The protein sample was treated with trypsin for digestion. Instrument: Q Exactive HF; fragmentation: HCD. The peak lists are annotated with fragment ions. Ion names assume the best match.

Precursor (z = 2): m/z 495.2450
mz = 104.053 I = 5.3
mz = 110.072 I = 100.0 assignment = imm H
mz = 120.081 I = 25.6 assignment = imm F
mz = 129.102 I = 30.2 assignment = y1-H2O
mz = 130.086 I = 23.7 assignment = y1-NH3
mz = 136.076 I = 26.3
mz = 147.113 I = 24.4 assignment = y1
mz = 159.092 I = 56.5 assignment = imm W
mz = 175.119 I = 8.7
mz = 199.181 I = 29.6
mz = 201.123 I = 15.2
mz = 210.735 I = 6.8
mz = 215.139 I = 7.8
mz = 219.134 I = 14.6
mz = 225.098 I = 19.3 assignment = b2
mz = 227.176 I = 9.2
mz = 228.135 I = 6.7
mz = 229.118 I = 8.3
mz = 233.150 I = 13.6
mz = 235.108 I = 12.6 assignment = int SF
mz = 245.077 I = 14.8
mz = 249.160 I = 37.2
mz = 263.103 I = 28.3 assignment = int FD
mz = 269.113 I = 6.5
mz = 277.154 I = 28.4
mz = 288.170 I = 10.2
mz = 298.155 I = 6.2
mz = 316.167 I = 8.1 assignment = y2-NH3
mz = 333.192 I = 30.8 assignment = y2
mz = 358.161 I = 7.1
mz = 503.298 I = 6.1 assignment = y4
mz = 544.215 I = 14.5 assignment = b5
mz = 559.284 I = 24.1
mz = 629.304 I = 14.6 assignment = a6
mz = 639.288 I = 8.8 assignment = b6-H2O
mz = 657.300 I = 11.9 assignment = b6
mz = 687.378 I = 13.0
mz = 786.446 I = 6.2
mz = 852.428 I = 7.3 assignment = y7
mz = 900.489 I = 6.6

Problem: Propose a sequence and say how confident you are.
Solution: HSFDGIWK, probability 99%